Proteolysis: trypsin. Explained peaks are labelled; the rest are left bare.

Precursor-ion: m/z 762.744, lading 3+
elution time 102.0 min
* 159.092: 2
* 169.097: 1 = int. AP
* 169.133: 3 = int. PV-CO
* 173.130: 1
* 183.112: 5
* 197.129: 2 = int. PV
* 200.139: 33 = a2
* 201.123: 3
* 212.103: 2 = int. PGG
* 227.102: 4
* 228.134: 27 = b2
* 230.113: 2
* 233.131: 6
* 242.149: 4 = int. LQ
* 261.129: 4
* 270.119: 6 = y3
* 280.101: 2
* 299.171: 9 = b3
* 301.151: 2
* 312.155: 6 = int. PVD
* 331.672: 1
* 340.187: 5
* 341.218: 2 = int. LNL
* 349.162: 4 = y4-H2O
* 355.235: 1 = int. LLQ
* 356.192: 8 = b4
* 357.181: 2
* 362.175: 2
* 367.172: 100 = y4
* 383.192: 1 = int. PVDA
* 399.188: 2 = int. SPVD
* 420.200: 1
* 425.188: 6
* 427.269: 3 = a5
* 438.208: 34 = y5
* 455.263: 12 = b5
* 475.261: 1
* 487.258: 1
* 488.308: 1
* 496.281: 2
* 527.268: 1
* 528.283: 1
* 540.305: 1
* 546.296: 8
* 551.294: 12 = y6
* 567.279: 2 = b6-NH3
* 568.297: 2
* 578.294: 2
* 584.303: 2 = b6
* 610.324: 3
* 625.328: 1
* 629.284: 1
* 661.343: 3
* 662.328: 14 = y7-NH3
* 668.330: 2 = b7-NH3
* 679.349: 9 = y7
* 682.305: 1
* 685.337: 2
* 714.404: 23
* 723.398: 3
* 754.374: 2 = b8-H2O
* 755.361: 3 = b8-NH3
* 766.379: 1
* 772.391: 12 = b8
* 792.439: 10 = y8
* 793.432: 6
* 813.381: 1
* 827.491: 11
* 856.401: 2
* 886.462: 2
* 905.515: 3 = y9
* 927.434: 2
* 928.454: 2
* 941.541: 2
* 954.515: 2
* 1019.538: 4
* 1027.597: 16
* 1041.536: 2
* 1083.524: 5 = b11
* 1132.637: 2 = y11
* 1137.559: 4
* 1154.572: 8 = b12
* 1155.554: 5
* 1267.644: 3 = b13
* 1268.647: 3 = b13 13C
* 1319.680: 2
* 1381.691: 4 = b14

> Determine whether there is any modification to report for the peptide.
No, there is none to report.

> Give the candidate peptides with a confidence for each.
NIAGVETSPVDALNLLQLAPGGH (near certain)

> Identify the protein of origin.
Large ribosomal subunit protein uL4 C-terminal domain-containing protein (SMACR_02606, A0A8S9A057), residues 226 to 248.

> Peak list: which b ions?
b2, b3, b4, b5, b6, b8, b11, b12, b13 and b14.

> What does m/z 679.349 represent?
Assignment for m/z 679.349: y7, i.e. the last 7 residues (QLAPGGH), charge 1+.